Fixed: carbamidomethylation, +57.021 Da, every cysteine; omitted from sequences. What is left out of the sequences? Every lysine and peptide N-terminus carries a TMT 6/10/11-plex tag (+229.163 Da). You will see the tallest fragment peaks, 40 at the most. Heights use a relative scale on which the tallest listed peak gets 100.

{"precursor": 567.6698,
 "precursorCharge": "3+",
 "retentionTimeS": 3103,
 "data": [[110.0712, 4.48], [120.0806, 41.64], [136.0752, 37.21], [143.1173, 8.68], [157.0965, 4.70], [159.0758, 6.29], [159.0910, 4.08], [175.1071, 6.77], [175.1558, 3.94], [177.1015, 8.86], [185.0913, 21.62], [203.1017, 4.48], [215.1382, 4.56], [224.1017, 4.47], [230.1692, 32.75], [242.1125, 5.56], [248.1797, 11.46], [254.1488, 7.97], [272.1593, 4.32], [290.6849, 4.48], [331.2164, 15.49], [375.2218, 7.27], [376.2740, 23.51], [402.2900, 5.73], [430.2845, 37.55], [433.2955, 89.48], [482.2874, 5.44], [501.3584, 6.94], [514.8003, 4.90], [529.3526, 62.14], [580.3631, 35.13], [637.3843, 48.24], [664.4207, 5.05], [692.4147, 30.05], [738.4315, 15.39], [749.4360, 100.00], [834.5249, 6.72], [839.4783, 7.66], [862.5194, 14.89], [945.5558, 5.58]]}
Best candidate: TVVYGITTGFGK
Assignment confidence: 0.99
Chemical formula: C74[13C]8H131N15[15N]2O21 | Calculated mass: 1699.9915 Da | Precursor mass error: -2.3 ppm | Explained intensity: 90% | Bonds covered: 11 of 11 | Protein: Histidine ammonia-lyase (Hal, P35492)
Annotation: 120.0806: imm F | 136.0752: imm Y | 159.0758: int TG | 175.1071: int TT-CO | 185.0913: int TT-H2O | 203.1017: int TT | 215.1382: int IT | 230.1692: cleaved tag | 254.1488: int GIT-H2O | 272.1593: int GIT | 290.6849: y(3)^2 | 331.2164: b(1) | 376.2740: y(1) | 402.2900: a(2) | 430.2845: b(2) | 433.2955: y(2) | 501.3584: a(3) | 529.3526: b(3) | 580.3631: y(3) | 637.3843: y(4) | 664.4207: a(4) | 692.4147: b(4) | 738.4315: y(5) | 749.4360: b(5) | 834.5249: a(6) | 839.4783: y(6) | 862.5194: b(6) | 945.5558: b(7)-H2O

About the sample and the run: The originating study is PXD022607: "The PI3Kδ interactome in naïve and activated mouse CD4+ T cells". The sample comes from Mus musculus. Digestion enzyme: trypsin. Instrument used: Q Exactive Plus. Fragmentation used: HCD.